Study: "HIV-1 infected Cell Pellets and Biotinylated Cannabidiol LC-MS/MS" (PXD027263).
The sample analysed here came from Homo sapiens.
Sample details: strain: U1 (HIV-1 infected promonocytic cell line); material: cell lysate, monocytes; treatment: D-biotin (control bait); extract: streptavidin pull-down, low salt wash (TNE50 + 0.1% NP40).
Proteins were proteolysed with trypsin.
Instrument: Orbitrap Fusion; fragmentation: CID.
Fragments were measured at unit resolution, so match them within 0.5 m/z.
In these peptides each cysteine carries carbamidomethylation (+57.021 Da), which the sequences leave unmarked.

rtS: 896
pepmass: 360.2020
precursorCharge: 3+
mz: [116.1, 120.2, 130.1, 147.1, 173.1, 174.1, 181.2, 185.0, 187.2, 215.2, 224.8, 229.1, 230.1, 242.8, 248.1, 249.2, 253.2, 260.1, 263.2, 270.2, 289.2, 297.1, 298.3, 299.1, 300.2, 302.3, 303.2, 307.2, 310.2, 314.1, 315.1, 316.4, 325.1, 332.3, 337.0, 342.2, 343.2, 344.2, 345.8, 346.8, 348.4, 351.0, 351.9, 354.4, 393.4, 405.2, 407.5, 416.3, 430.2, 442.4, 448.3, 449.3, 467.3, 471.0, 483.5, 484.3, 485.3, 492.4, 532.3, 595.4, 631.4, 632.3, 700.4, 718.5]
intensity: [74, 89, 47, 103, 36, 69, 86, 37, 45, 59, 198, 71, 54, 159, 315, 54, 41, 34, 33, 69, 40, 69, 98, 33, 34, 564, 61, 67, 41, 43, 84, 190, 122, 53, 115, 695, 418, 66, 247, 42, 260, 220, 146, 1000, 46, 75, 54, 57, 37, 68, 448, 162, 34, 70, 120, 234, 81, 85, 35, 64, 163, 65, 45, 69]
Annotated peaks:
| m/z | ion |
|---|---|
| 120.2 | y1 |
| 248.1 | y2 |
| 595.4 | y5 |
| 483.5 | y8^2 |
| 270.2 | b2 |
| 484.3 | b4 |
| 242.8 | b4^2 |
| 416.3 | b7^2 |
| 354.4 | parent-H2O^3 |
| 485.3 | b4+i |
Peptide call: LRTLSYPQT 0.95
Theoretical neutral mass: 1077.5819 Da
Mass error: +2.1 ppm
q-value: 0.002
Organism: Homo sapiens
Peptide ends: one end was not made by the enzyme
Stretches of unproven order: T3-L4, S5-P7